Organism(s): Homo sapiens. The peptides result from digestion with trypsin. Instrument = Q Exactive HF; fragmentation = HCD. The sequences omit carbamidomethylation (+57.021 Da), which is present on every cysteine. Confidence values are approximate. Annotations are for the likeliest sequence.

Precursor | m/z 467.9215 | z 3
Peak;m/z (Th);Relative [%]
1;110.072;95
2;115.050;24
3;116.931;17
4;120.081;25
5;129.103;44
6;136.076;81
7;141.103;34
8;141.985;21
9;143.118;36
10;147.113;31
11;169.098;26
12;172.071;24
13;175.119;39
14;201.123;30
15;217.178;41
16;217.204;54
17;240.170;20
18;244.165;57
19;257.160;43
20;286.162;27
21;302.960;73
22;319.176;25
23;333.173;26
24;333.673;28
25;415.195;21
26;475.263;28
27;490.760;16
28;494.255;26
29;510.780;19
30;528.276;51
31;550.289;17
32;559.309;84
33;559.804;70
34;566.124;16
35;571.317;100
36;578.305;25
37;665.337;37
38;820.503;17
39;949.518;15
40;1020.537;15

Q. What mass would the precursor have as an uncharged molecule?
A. Multiplying (m/z − 1.00728) by 3 gives a neutral mass of 1400.743 Da.

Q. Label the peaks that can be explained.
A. 115.050 b2 | 120.081 imm F | 129.103 y1-H2O | 147.113 y1 | 172.071 b3 | 244.165 y2 | 475.263 y8(2+) | 510.780 y9(2+) | 550.289 y10-H2O(2+) | 559.309 y10(2+) | 949.518 y8 | 1020.537 y9

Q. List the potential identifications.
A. GGGLPATFNKNTPK
Match probability: 99%